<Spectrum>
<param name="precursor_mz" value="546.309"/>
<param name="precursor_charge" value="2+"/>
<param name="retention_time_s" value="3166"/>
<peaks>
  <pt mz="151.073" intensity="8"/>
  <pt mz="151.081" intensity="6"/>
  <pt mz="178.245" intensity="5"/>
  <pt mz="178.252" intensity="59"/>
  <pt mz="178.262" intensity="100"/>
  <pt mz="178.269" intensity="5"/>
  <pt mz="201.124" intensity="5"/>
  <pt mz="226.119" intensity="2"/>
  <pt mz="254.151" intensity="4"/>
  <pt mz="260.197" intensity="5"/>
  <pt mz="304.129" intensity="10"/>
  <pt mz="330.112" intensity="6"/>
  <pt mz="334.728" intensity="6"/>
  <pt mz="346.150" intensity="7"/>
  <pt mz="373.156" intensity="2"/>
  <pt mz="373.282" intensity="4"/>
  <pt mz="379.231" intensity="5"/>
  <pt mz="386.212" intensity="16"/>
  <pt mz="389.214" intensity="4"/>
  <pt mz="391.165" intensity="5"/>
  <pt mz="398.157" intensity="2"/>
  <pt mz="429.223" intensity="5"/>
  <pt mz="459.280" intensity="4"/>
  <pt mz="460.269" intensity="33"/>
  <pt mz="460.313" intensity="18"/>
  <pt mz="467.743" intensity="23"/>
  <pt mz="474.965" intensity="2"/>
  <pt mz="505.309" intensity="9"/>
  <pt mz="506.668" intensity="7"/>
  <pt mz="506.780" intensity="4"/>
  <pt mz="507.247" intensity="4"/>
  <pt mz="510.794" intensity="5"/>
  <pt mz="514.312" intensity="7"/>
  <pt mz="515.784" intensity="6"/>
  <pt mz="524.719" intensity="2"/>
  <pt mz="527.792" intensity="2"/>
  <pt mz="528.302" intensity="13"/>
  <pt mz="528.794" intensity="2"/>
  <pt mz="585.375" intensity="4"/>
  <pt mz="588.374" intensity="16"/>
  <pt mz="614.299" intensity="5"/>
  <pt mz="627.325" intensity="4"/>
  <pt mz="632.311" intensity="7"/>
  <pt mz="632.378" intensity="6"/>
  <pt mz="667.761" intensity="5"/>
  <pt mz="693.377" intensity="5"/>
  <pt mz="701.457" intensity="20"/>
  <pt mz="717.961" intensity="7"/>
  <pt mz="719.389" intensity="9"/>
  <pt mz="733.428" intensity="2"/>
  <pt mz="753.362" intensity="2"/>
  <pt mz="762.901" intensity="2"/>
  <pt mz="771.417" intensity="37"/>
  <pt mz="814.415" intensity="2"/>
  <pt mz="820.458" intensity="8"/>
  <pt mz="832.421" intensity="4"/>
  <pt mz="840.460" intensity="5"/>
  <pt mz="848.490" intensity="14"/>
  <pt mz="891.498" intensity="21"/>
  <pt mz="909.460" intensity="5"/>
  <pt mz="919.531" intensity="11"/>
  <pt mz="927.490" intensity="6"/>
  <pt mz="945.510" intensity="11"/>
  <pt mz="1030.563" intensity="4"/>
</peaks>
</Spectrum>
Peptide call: ATAM[Oxidation]LQSLLK [almost certain]
Modifications: oxidation on M4 | Chemical formula: C47H86N12O15S | Intensity explained: 28% | Bonds covered: 9 of 9 | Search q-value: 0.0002
Annotated peaks: 226.119 -> b3-H2O+, 260.197 -> y2+, 373.156 -> b4-H2O+, 373.282 -> y3+, 391.165 -> b4+, 460.269 -> y8++, 460.313 -> y4+, 510.794 -> y9++, 514.312 -> p-CH4SO++, 588.374 -> y5+, 614.299 -> b6-H2O+, 632.311 -> b6+, 701.457 -> y6+, 814.415 -> b8-H2O+, 832.421 -> b8+, 848.490 -> y7+, 919.531 -> y8+, 927.490 -> b9-H2O+, 945.510 -> b9+

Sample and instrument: Sample from Homo sapiens. Conditions of this sample: material: brain tumor tissue; clinical group: medulloblastoma; extract: HLA class I immunoprecipitation (W6/32). The workflow contained no protease digestion step. Instrument = Orbitrap Fusion Lumos; fragmentation = CID.